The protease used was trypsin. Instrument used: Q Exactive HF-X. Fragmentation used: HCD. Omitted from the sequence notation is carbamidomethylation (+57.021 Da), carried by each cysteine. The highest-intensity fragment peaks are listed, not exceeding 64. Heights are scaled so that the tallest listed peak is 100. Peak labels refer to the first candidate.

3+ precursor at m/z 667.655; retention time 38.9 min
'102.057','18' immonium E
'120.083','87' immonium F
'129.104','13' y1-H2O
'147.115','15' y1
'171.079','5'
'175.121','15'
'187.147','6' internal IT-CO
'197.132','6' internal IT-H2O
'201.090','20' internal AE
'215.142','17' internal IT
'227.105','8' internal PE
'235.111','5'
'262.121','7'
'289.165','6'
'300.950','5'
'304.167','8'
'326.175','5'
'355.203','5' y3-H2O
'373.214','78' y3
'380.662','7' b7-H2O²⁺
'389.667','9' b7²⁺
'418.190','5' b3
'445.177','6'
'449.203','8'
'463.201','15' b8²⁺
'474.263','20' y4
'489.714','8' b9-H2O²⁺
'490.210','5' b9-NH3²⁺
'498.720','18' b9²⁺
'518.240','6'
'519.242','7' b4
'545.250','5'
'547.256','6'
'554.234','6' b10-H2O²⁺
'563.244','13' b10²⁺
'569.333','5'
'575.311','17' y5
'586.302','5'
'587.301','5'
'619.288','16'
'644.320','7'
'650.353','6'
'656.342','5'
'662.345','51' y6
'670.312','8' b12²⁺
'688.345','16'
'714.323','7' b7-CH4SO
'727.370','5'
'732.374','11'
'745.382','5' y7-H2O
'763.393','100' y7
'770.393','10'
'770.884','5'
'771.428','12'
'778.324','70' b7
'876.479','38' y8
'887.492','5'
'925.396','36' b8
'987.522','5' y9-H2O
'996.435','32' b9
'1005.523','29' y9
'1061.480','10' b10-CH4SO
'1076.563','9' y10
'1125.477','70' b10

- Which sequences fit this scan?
  1. RNM[+15.9949]TGSDFAEITSTTPEK (prob. 0.99)

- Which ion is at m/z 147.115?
  The annotation at m/z 147.115 is y1, which stands for the last residue (K), charge 1+.